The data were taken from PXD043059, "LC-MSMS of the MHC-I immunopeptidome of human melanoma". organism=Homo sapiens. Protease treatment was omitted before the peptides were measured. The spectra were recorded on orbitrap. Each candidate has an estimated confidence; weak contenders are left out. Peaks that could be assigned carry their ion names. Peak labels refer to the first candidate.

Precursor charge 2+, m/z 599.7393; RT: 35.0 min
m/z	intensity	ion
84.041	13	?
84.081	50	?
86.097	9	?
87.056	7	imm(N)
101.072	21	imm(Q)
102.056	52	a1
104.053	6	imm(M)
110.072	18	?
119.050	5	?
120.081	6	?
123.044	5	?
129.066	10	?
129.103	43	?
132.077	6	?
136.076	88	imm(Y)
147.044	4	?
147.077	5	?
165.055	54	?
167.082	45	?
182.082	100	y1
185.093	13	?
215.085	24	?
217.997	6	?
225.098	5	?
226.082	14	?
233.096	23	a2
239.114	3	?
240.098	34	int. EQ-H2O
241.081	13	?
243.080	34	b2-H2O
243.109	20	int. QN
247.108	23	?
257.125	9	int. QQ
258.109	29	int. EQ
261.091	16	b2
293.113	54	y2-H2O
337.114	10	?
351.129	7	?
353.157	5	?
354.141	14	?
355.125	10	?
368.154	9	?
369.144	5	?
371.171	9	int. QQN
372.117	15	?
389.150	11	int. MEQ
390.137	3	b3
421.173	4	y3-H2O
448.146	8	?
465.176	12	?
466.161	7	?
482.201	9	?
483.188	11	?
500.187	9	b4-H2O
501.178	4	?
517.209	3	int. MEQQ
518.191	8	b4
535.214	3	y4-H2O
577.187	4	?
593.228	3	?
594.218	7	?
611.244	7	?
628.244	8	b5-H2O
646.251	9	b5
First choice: EMEQQNQEY
Estimated probability: 99%
PTMs: none | Elemental formula: C48H71N13O21S | Calculated monoisotopic mass: 1197.4608 Da | Matched intensity: 52% | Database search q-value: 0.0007 | Order not fixed by the main ion series: E1-M2, N6-E8